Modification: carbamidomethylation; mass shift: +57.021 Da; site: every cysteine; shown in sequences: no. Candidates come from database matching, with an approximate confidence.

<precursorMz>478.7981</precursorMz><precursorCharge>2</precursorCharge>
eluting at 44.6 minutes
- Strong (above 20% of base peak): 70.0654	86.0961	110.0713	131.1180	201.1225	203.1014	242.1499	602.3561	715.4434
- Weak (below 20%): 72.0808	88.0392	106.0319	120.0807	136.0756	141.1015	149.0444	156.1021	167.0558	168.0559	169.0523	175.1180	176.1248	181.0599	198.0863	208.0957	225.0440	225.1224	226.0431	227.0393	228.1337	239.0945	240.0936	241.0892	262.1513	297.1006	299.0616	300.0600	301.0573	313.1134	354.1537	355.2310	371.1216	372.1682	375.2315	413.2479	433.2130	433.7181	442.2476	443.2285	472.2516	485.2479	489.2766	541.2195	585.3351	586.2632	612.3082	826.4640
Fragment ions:
y1	175.1180
y2	262.1513
y3	375.2315
y4	489.2766
y5	602.3561
y6	715.4434
b2	242.1499
b3	355.2310
y4-NH3	472.2516
y5-NH3	585.3351
y7-NH3	826.4640
y7-H2O++	413.2479
b2-NH3	225.1224
imm(L/I)	86.0961
Rank 1: LQLLNLSR - 0.99
Mods: none | Formula: C42H77N13O12 | Cleavages seen: 6 of 7

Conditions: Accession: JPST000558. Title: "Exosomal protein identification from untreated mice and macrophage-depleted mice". The origin of the sample is Mus musculus. The study asks which proteins on plasma-derived exosomes may relate to exosome clearance, which is delayed in mice lacking macrophages. Exosomes from the plasma of macrophage-depleted mice and of untreated control mice were compared by proteomics, with three samples per group. Recorded for this sample: material: plasma-derived exosomes; treatment: macrophage depletion. enzyme=trypsin. Acquisition was done on Q Exactive.